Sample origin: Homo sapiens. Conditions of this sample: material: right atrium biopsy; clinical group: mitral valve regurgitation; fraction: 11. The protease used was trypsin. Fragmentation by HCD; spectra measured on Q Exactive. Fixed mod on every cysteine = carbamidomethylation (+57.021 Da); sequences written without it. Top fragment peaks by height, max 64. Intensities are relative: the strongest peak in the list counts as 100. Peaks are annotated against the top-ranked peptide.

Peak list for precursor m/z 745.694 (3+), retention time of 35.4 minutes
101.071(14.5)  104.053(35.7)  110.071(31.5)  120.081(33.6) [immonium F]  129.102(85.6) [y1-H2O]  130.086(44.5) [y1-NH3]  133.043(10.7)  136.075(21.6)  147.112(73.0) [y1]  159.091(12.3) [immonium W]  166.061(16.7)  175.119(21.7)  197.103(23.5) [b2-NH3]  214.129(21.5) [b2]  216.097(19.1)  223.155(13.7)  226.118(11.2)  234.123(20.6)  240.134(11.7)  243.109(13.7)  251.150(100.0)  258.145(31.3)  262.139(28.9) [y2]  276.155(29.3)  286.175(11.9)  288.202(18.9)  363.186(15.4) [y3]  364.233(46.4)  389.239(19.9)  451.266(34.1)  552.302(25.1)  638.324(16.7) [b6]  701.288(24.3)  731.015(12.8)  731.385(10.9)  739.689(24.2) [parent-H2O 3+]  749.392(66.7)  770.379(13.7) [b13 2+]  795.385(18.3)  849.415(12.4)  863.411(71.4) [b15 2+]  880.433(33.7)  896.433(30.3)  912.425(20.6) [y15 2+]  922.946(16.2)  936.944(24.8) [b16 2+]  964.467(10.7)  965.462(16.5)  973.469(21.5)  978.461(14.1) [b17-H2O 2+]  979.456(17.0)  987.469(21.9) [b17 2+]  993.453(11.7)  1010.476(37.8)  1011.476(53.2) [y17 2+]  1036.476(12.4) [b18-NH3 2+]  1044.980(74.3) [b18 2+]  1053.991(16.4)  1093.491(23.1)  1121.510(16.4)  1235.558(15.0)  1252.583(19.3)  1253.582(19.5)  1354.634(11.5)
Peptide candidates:
1. GRPTPEITWSREEGEFTDK - strong, 90%
Explained intensity: 40% | Backbone bonds with an ion: 8 of 18 | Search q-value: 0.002 | From protein: Titin (TTN, Q8WZ42) | Organism: Homo sapiens | Measured neutral mass: 2234.060 Da